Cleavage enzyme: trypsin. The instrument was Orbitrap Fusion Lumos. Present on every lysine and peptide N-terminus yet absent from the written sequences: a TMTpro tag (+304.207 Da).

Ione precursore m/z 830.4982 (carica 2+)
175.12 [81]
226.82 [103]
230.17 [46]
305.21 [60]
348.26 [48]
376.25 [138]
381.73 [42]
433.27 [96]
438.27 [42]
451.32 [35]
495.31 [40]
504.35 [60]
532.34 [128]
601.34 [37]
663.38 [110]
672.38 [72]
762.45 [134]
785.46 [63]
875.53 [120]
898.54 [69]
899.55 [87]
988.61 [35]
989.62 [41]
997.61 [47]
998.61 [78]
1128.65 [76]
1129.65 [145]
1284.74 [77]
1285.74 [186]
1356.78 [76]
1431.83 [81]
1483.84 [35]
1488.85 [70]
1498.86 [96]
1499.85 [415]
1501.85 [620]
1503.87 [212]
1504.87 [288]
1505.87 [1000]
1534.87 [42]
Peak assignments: [(175.12, "y1"), (305.21, "cleaved tag"), (348.26, "a1"), (376.25, "b1"), (433.27, "b2"), (504.35, "a3"), (532.34, "b3"), (601.34, "y6"), (663.38, "b4"), (672.38, "y7"), (762.45, "b5"), (785.46, "y8"), (875.53, "b6"), (898.54, "y9"), (988.61, "b7"), (989.62, "b7 isotope"), (997.61, "y10"), (1128.65, "y11"), (1284.74, "y13")]
Peptide: AGVMVLIAGGNVVR 0.99
Modified residues: only the fixed ones | Calculated mass: 1658.9826 Da | Bond coverage: 9 of 13 | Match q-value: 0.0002 | Stretches of unproven order: G9-V13